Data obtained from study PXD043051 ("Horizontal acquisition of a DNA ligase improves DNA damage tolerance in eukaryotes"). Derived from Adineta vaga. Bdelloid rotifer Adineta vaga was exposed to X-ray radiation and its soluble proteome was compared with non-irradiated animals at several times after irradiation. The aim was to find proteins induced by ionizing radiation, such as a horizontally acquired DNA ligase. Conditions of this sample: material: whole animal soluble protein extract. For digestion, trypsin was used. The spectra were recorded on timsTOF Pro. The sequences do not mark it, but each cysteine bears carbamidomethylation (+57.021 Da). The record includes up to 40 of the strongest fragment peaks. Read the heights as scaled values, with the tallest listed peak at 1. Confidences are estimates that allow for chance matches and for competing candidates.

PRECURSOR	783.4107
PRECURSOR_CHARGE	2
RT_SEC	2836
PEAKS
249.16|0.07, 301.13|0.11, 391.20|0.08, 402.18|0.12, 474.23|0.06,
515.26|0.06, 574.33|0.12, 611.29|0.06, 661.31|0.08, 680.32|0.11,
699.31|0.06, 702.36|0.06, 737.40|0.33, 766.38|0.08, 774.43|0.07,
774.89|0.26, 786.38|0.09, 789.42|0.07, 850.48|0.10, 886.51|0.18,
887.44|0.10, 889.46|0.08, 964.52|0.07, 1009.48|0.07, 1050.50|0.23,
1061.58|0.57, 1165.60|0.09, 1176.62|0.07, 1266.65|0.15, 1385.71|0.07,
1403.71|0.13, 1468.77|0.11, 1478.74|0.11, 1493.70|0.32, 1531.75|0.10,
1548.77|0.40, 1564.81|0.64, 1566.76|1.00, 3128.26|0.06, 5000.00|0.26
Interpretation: YLNNPNIYANTLR
How sure: firm, 99%
Modified residues: none; Formula: C70H108N20O21; Monoisotopic mass: 1564.7998 Da; Precursor error: +4.5 ppm; Intensity explained: 20%; Cleavages seen: 6 of 12; Neutral mass: 1564.807 Da
Explained peaks: [(249.16, "a2+"), (391.20, "b3+"), (574.33, "y5+"), (699.31, "b6-NH3+"), (737.40, "y6+"), (850.48, "y7+"), (964.52, "y8+"), (1061.58, "y9+")]
Likely interfering peptide: YHTLYDQGGLMLR [z=2] - b2+ 301.13, b3+ 402.18, b4+ 515.26, y7+ 774.43, y8+ 889.46, y10+ 1165.60, y11+ 1266.65, y12+ 1403.71